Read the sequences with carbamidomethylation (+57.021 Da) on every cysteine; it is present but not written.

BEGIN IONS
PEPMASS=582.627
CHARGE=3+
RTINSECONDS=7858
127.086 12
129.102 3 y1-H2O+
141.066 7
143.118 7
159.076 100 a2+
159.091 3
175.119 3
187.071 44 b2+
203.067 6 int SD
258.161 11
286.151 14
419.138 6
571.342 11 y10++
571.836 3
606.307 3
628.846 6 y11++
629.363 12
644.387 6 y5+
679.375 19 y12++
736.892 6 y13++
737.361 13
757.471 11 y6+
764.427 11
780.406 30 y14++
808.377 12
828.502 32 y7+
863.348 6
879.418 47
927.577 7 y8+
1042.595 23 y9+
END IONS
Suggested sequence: DASDTDVDVALNRLNK, 99%
Molecular formula: C71H120N22O29
Calculated monoisotopic mass: 1744.8592 Da
Bond coverage: 10 of 15
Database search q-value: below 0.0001
Source protein: Succinate dehydrogenase flavoprotein subunit (sdhA, Q88FA7)
Residues: 433-448

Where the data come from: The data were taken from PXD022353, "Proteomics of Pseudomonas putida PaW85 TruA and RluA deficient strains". The sample derives from Pseudomonas putida KT2440. The sample: strain: PaW85 (KT2440 isogenic); material: whole cells; genotype: wild type; medium: M9 glucose + casamino acids; time: mid-log phase. Peptides were produced with trypsin as the protease. Note that the instrument was LTQ Orbitrap XL.